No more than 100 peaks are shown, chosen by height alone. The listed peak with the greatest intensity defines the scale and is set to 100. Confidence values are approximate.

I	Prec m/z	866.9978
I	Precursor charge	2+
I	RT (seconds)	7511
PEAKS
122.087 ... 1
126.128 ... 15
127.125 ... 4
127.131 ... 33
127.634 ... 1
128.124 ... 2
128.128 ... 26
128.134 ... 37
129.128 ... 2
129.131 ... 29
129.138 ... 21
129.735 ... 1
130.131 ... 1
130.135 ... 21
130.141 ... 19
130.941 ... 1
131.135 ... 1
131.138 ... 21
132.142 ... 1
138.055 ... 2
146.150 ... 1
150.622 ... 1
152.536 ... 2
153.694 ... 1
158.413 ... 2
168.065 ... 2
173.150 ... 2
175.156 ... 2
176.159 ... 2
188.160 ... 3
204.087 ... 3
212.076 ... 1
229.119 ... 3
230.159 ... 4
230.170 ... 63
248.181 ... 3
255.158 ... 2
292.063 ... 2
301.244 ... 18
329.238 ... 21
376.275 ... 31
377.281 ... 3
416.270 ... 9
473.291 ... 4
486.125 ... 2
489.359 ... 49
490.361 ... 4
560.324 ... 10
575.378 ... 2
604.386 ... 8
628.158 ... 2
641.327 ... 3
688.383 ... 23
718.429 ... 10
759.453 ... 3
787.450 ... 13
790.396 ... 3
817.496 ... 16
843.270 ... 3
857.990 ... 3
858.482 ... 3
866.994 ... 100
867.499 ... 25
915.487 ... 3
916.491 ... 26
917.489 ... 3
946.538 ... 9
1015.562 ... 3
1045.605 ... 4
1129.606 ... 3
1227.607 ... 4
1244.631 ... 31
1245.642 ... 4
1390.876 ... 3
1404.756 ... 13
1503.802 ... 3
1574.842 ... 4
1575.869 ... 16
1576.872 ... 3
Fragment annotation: y(1) at 376.28, y(2) at 489.36, y(3) at 604.39, y(4) at 718.43, y(5) at 817.50, y(6) at 946.54, y(7) at 1045.61, y(11) at 1404.76, b(1) at 329.24, b(2) at 416.27, b(3) at 473.29, b(4) at 560.32, b(5) at 688.38, b(6) at 787.45, b(7) at 916.49, b(8) at 1015.56, b(9) at 1129.61, b(10) at 1244.63, b(10)-17 at 1227.61, a(1) at 301.24, a(6) at 759.45, precursor-18^2 at 857.99, precursor-17^2 at 858.48, precursor^2 at 866.99, int VE at 229.12, whole tag at 230.17, reporter at 126.13, reporter at 127.13, reporter at 127.13, reporter at 128.12, reporter at 128.13, reporter at 128.13, reporter at 129.13, reporter at 129.13, reporter at 129.14, reporter at 130.13, reporter at 130.14, reporter at 130.14, reporter at 131.14, reporter at 131.14, reporter+i at 132.14, y(1)+i at 377.28, y(2)+i at 490.36, precursor^2+i at 867.50, b(7)+i at 917.49, b(10)+i at 1245.64
Best match: (+229.16)-VSGSQVEVNDIK(+229.16), high
Modifications: a TMT 6/10/11-plex tag on the N-terminus and a TMT 6/10/11-plex tag on K12
Molecular formula: C69[13C]8H131N17[15N]2O25
Share of listed intensity explained: 90%
Cleavages seen: 11 of 11
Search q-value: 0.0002
Residues the ladder does not order: none

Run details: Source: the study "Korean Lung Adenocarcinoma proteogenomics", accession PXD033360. The sample was taken from Homo sapiens. Experimental condition: material: lung tissue; clinical group: never-smoker lung adenocarcinoma without EGFR or ALK alteration; extract: tryptic peptides, high-pH reversed-phase fraction, global proteome; fraction: 9. The sample was digested using trypsin. Fragmentation: HCD; instrument: Q Exactive.